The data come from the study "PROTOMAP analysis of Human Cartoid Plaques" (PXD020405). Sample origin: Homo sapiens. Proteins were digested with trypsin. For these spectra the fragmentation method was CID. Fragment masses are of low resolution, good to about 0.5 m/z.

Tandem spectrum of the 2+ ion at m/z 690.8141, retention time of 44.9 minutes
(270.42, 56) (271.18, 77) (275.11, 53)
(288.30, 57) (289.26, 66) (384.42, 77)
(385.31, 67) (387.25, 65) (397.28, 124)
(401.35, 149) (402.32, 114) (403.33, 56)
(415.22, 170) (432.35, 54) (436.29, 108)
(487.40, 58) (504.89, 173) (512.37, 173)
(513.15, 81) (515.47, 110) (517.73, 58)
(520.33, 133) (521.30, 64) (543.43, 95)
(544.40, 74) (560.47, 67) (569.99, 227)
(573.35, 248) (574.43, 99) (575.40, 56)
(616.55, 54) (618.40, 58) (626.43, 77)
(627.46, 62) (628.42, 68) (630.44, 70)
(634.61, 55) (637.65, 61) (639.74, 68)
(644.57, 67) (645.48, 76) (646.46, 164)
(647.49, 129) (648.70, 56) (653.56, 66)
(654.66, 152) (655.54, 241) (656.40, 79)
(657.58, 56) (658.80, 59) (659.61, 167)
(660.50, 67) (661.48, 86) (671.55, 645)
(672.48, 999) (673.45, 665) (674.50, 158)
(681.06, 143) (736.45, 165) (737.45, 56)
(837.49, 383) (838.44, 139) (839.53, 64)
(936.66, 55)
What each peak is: 436.29 = y3 | 512.37 = y8(2+) | 569.99 = y9(2+) | 573.35 = y4 | 574.43 = y4 13C | 645.48 = b6 | 736.45 = y5 | 737.45 = y5 13C | 837.49 = y6 | 838.44 = y6 13C | 936.66 = y7
ID: LEDSVTYHC(cam)SR(me) [40%]; or another sequence or form [60%]
Measured neutral mass: 1379.614 Da